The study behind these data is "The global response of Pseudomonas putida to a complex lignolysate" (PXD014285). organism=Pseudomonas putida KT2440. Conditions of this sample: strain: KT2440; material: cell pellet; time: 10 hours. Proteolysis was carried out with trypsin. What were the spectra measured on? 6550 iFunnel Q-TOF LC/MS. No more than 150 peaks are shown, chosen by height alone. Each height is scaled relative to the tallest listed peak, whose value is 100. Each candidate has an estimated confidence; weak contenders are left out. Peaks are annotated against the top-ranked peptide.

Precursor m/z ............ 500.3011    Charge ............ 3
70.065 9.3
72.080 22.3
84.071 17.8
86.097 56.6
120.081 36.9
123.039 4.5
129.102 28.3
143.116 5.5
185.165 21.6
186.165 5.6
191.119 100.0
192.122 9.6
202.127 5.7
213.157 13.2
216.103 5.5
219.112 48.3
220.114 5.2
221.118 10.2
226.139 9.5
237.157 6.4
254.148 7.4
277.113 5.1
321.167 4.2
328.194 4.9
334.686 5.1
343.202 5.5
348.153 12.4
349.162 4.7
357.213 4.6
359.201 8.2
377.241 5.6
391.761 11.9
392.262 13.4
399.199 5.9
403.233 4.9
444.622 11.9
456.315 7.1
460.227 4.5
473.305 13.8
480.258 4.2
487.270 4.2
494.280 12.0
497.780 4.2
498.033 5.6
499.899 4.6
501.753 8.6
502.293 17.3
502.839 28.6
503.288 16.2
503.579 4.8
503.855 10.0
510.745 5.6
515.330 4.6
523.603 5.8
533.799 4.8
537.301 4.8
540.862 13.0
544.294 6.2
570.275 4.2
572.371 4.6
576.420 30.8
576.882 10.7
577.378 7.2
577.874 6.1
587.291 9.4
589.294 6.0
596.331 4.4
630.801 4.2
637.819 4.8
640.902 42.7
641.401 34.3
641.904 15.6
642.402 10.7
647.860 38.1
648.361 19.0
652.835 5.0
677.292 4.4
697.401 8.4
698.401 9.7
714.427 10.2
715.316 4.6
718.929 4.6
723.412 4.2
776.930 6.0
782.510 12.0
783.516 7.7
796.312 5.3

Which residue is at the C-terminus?
K = lysine.

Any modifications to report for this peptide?
Negative.

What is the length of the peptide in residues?
The peptide is 14 residues long.

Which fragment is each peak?
70.07 = imm. P | 72.08 = imm. V | 86.10 = imm. L/I | 120.08 = imm. F | 129.10 = y1-H2O | 185.17 = IV-CO internal | 191.12 = a2 | 192.12 = a2 M+1 | 213.16 = IV internal | 219.11 = b2 | 220.11 = b2 M+1 | 237.16 = y4^2 | 348.15 = b3 | 357.21 = y3-NH3 | 359.20 = b7^2 | 391.76 = y7^2 | 473.31 = y4 | 540.86 = y10^2 | 572.37 = y5 | 589.29 = b6 | 640.90 = y12^2 | 641.40 = y12^2 M+1 | 641.90 = y12^2 M+2 | 642.40 = y12^2 M+3 | 714.43 = y13^2 | 782.51 = y7 | 783.52 = y7 M+1

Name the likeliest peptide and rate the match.
AFEAGLKPIVVINK
Match probability: 99%